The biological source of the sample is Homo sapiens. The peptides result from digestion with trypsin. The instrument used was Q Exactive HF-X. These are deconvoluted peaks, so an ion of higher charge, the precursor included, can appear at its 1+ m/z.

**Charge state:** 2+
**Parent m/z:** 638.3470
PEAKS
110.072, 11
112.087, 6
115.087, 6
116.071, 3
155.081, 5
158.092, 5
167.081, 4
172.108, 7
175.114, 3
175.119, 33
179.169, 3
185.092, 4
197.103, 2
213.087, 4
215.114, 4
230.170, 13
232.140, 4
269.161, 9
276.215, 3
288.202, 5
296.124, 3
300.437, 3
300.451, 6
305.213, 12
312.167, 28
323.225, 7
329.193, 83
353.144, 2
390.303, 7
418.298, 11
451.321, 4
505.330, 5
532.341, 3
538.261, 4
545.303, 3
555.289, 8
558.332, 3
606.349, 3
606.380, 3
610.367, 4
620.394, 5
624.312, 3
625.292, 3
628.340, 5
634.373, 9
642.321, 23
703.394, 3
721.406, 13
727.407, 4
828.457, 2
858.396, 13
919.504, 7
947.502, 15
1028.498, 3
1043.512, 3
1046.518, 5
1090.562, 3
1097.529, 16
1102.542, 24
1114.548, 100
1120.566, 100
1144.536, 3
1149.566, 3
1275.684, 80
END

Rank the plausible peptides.
(tmtpro)-LSESPEPGR
Reliability: 99%

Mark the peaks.
- 112.087: Imm-R-17
- 158.092: y(1)-17
- 175.119: y(1)
- 215.114: y(2)-17
- 232.140: y(2)
- 305.213: whole tag
- 312.167: y(3)-17
- 329.193: y(3)
- 390.303: a(1)
- 418.298: b(1)
- 505.330: b(2)
- 538.261: y(5)-17
- 555.289: y(5)
- 606.380: a(3)
- 624.312: y(6)-18
- 625.292: y(6)-17
- 634.373: b(3)
- 642.321: y(6)
- 703.394: b(4)-18
- 721.406: b(4)
- 858.396: y(8)
- 919.504: a(6)
- 947.502: b(6)
- 1275.684: precursor

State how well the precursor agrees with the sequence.
The calculated m/z equals 638.3468; accordingly, the error equals +0.3 ppm.

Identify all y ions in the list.
y1, y2, y3, y5, y6 and y8.